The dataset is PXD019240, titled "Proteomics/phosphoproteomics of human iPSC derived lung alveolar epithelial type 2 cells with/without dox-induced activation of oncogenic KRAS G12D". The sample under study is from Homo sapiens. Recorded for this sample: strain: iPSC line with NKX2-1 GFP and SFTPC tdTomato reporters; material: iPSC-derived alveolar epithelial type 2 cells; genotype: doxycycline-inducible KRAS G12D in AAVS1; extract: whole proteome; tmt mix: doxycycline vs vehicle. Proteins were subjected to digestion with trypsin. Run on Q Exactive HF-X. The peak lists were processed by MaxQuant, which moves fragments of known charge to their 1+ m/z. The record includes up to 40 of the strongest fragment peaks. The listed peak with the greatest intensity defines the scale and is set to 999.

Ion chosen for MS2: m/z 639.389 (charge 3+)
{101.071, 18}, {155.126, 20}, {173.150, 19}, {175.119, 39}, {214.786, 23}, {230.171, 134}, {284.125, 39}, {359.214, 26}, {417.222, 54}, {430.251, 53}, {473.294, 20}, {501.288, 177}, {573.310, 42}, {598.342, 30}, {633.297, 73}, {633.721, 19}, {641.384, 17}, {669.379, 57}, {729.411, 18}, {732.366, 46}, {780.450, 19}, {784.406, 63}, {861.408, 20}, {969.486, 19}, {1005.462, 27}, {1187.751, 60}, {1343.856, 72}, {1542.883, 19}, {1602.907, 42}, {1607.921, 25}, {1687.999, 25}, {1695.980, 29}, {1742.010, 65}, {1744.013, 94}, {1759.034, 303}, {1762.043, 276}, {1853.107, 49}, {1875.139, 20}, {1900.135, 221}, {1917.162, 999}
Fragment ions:
- y_7, 1187.751
- y_8 +R, 1343.856
- b_1 +[TMT6plex]-E, 359.214
- b_3 +VD, 573.310
- b_4 +R, 729.411
- y_2-17, 473.294
- prec-17(3+), 633.721
- intact tag, 230.171
Possible sequences:
1. [TMT6plex]-EVDRPGSK[TMT6plex]VNK[TMT6plex] 0.90
Mods: a TMT 6/10/11-plex tag on the N-terminus, a TMT 6/10/11-plex tag on K8 and a TMT 6/10/11-plex tag on K11; Molecular formula: C75[13C]12H149N20[15N]3O24; Monoisotopic mass: 1915.1459 Da; Matched intensity: 12%; Bond coverage: 3 of 10; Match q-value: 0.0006; Protein match: Large ribosomal subunit protein uL3 (RPL3, P39023); Species: Homo sapiens